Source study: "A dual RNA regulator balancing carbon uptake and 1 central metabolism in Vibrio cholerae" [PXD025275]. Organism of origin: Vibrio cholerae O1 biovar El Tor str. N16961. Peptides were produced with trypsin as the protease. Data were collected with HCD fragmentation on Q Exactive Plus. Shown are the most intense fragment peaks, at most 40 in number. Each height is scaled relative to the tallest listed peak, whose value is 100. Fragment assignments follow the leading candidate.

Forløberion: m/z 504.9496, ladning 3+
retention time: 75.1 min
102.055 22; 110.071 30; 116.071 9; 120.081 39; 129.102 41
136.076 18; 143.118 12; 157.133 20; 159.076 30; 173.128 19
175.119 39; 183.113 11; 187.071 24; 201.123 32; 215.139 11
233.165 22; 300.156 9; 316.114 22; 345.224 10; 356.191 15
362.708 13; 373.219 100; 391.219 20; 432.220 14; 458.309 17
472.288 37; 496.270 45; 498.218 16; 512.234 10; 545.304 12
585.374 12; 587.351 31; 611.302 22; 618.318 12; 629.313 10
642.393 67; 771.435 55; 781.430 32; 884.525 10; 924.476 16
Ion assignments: 175.119 [y1+ +R], 373.219 [y3+ +PT], 472.288 [y4+ +V], 585.374 [y5+ +L], 642.393 [y6+ +G], 771.435 [y7+ +E], 884.525 [y8+ +I], 187.071 [b2+ +DA], 316.114 [b3+ +E], 629.313 [b6+ +VTL], 356.191 [y3-NH3+], 498.218 [b5-H2O+], 611.302 [b6-H2O+], 159.076 [a2+], 173.128 [int. VT-CO], 183.113 [int. VT-H2O], 201.123 [int. VT], 215.139 [int. TL], 300.156 [int. AEV], 102.055 [Imm-E]
Top hit: DAEVTLIEGLVPTR (99%)
Calculated mass: 1511.8195 Da
Precursor mass error: +4.9 ppm
Share of listed intensity explained: 57%
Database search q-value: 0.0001
From protein: Phosphate acetyltransferase (pta, Q9KT08)
Order not shown by the fragments: D1-A2, V4-L6, P12-T13